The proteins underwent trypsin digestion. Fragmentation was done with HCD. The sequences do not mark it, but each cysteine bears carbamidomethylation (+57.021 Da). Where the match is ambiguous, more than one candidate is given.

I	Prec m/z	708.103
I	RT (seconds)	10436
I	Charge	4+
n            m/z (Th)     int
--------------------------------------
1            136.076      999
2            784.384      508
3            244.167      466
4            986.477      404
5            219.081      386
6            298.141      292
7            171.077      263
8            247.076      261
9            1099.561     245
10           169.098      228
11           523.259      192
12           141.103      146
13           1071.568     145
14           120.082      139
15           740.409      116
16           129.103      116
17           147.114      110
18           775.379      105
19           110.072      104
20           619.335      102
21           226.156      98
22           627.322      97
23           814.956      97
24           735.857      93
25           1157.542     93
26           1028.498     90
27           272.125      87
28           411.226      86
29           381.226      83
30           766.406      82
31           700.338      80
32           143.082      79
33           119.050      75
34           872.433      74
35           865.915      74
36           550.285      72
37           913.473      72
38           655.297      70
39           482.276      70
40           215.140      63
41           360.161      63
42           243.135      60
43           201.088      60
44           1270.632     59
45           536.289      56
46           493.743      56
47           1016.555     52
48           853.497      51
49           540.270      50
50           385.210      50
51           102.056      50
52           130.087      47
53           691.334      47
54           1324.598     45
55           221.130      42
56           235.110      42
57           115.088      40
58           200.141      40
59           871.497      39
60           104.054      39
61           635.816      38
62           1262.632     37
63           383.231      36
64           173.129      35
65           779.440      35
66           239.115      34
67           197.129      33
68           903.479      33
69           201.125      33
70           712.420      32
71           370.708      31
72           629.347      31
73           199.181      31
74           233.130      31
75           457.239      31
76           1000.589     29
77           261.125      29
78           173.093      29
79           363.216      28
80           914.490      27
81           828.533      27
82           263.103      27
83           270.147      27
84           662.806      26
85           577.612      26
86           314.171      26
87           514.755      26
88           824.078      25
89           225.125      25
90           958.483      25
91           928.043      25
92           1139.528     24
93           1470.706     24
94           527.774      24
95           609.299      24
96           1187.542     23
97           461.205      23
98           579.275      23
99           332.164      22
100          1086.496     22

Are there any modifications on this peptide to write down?
No, nothing to report.

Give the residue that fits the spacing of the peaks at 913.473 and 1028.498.
Measured gap 115.025 versus residue mass 115.027: a match to aspartate (D).

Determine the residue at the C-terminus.
K = lysine.

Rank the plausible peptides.
DMIIRGGENIYPAELEDFFHTHPK
Est. probability: 99%

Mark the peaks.
m/z 102.056: imm(E)
m/z 104.054: imm(M)
m/z 110.072: imm(H)
m/z 120.082: imm(F)
m/z 129.103: y1-H2O
m/z 130.087: y1-NH3
m/z 136.076: imm(Y)
m/z 141.103: PA-CO internal
m/z 147.114: y1
m/z 169.098: PA internal
m/z 173.093: AE-CO internal
m/z 201.088: AE internal
m/z 215.140: EL-CO internal
m/z 219.081: a2
m/z 225.125: EL-H2O internal
m/z 226.156: y2-H2O
m/z 233.130: y4-NH3^2+
m/z 235.110: DF-CO internal
m/z 239.115: HT internal
m/z 243.135: EL internal
m/z 244.167: y2
m/z 247.076: b2
m/z 261.125: YP internal
m/z 263.103: DF internal
m/z 298.141: PAE internal
m/z 314.171: AEL internal
m/z 332.164: a3
m/z 360.161: b3
m/z 363.216: y3-H2O
m/z 381.226: y3
m/z 411.226: PAEL internal
m/z 457.239: y7^2+
m/z 461.205: YPAE internal
m/z 482.276: y4
m/z 493.743: b9^2+
m/z 514.755: y8^2+
m/z 523.259: y13^3+
m/z 540.270: PAELE internal
m/z 550.285: b10^2+
m/z 577.612: y14^3+
m/z 579.275: y9^2+
m/z 619.335: y5
m/z 629.347: b5
m/z 635.816: y10^2+
m/z 655.297: PAELED internal
m/z 691.334: y11-H2O^2+
m/z 700.338: y11^2+
m/z 735.857: y12^2+
m/z 766.406: y6
m/z 775.379: y13-H2O^2+
m/z 784.384: y13^2+
m/z 824.078: y21^3+
m/z 865.915: y14^2+
m/z 872.433: b8
m/z 913.473: y7
m/z 958.483: a9
m/z 986.477: b9
m/z 1028.498: y8
m/z 1071.568: a10
m/z 1099.561: b10
m/z 1139.528: y9-H2O
m/z 1157.542: y9
m/z 1262.632: b11
m/z 1270.632: y10
m/z 1470.706: y12

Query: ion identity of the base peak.
Assignment for m/z 136.076: imm(Y), i.e. the immonium ion of tyrosine.